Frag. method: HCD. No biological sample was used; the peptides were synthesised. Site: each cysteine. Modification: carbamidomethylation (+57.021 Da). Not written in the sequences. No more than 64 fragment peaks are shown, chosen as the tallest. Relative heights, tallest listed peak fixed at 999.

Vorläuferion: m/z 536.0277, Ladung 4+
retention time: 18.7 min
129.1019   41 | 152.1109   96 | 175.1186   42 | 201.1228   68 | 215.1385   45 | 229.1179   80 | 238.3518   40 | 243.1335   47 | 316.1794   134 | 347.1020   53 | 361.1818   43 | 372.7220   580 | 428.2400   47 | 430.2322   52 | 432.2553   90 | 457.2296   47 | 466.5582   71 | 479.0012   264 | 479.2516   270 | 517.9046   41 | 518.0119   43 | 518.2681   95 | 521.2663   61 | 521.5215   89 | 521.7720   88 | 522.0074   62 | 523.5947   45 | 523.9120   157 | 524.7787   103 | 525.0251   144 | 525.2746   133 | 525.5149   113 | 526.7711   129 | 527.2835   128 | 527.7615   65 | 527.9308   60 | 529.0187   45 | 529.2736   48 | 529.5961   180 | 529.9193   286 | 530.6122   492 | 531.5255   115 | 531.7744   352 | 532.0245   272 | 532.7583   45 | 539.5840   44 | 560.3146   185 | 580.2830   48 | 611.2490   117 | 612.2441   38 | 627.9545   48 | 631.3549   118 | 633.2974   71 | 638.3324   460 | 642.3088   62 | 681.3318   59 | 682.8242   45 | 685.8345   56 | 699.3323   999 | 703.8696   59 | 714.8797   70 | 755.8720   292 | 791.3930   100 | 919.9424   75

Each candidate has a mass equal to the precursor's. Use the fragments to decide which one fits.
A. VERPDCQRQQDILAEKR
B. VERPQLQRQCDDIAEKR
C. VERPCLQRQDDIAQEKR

Answer: C, VERPCLQRQDDIAQEKR. b and y ions matched: 7 for A, 7 for B and 17 for C.

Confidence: high, 99%
Ions assigned: y1 = 175.1186; y2²⁺ = 152.1109; y3 = 432.2553; y4 = 560.3146; y5 = 631.3549; y5²⁺ = 316.1794; y6²⁺ = 372.7220; y7²⁺ = 430.2322; y15³⁺ = 638.3324; y15⁴⁺ = 479.0012; b2 = 229.1179; b5 = 642.3088; b11²⁺ = 699.3323; b11³⁺ = 466.5582; b12²⁺ = 755.8720; b13²⁺ = 791.3930; b13³⁺ = 527.9308; b15²⁺ = 919.9424; a2 = 201.1228; prec-H2O⁴⁺ = 531.5255; prec-NH3⁴⁺ = 531.7744; y15⁴⁺+i = 479.2516; prec-NH3⁴⁺+i = 532.0245